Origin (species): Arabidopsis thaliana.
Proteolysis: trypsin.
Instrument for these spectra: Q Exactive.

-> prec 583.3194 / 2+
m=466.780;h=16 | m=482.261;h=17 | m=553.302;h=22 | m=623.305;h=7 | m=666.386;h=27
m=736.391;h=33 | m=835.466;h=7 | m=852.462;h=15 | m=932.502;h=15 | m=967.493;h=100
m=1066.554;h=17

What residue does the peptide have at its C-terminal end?
Lysine, written K.

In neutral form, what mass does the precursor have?
1164.624 Da, obtained as 2 × (m/z − 1.00728).

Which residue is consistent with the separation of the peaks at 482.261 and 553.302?
Gap: 71.041 | Match: alanine (A) | Residue mass: 71.037

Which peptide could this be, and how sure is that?
VVDWLASTFK
Probability correct: 99%

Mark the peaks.
y4 (482.261); y5 (553.302); y6 (666.386); y7 (852.462); y8 (967.493); y9 (1066.554)

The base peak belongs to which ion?
Ion y8 is the peak at m/z 967.493: the last 8 residues (DWLASTFK), charge 1+.

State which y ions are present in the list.
y4, y5, y6, y7, y8 and y9.